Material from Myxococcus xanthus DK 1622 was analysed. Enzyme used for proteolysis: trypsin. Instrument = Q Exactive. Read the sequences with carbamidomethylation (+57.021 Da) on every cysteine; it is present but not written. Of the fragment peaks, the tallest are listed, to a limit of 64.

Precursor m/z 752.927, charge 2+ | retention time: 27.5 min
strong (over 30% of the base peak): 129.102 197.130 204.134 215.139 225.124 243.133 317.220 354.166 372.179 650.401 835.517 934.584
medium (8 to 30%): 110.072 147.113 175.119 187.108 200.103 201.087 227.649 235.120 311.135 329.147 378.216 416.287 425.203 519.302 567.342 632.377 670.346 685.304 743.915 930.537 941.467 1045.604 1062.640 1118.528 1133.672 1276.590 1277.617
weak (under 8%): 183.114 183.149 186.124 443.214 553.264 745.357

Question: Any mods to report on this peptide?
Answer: None to report.

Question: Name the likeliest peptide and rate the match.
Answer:
* EIEAQVGKPHVLGK [99%]

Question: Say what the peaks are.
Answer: {"y1": 147.11, "y2": 204.13, "y3": 317.22, "y4": 416.29, "y6": 650.40, "y8": 835.52, "y9": 934.58, "y10": 1062.64, "y11": 1133.67, "y11(2+)": 567.34, "b2": 243.13, "b3": 372.18, "b4": 443.21, "b6": 670.35, "y1-H2O": 129.10, "y2-H2O": 186.12, "y2-NH3": 187.11, "y10-NH3": 1045.60, "b2-H2O": 225.12, "b3-H2O": 354.17, "b4-H2O": 425.20, "b5-H2O": 553.26, "a2": 215.14, "precursor-H2O(2+)": 743.92, "AQ internal": 200.10, "EA internal": 201.09, "PH internal": 235.12, "EAQ-H2O internal": 311.14, "EAQ internal": 329.15, "Imm-H": 110.07}

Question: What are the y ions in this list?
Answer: y1, y2, y3, y4, y6, y8, y9, y10 and y11.

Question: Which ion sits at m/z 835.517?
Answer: That peak, m/z 835.517, is y8: the last 8 residues (GKPHVLGK), charge 1+.

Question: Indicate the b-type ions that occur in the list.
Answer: b2, b3, b4 and b6.

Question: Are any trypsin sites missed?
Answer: It has none.